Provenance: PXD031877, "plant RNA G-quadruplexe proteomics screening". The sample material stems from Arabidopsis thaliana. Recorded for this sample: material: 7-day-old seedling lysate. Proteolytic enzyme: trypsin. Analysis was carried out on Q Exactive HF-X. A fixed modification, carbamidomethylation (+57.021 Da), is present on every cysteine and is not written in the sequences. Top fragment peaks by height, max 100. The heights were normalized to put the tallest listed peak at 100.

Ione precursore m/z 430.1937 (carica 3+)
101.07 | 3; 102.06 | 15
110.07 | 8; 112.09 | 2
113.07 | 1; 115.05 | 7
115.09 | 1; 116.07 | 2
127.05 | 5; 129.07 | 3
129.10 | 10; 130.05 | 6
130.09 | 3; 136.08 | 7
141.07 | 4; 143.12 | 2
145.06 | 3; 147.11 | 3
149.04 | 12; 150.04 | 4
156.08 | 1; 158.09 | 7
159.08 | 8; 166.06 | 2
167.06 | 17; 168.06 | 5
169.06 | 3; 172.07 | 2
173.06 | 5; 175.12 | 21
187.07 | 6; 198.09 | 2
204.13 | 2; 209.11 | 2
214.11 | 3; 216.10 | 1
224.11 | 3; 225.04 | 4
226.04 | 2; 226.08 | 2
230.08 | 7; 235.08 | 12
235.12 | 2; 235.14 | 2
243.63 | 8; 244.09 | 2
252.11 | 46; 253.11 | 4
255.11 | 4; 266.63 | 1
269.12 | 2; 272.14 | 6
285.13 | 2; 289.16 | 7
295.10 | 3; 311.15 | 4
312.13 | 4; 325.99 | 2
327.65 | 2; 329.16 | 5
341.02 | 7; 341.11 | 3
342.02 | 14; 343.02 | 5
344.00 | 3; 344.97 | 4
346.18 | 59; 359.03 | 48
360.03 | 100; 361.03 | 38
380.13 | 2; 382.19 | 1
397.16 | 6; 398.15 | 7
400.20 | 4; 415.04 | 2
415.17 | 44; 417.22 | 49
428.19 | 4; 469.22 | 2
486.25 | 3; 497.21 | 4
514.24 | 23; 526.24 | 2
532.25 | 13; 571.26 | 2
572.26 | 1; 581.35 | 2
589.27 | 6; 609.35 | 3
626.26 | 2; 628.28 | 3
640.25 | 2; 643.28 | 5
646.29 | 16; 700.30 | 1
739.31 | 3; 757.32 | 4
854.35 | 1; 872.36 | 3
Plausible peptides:
  NHYVEGGDAGNR | 99%
Modified residues: none
Chemical formula: C52H77N19O20
Calculated mass: 1287.5592 Da
Explained intensity: 54%
Bond coverage: 10 of 11
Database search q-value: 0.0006
Peak assignments:
- 175.12: y1
- 289.16: y2
- 346.18: y3
- 417.22: y4
- 209.11: y4++
- 532.25: y5
- 266.63: y5++
- 589.27: y6
- 646.29: y7
- 252.11: b2
- 415.17: b3
- 514.24: b4
- 643.28: b5
- 700.30: b6
- 757.32: b7
- 872.36: b8
- 158.09: y1-NH3
- 272.14: y2-NH3
- 329.16: y3-NH3
- 400.20: y4-NH3
- 571.26: y6-H2O
- 628.28: y7-H2O
- 235.08: b2-NH3
- 397.16: b3-H2O
- 398.15: b3-NH3
- 497.21: b4-NH3
- 626.26: b5-NH3
- 739.31: b7-H2O
- 854.35: b8-H2O
- 224.11: a2
- 486.25: a4
- 101.07: AG-CO internal
- 115.05: GG internal
- 129.07: AG internal
- 145.06: GD-CO internal
- 159.08: EG-CO internal
- 172.07: GN internal
- 173.06: GD internal
- 187.07: EG internal
- 226.08: EGG-H2O internal
- 230.08: GGD internal
- 244.09: EGG internal
- 102.06: imm E
- 110.07: imm H
- 112.09: imm R-NH3
- 136.08: imm Y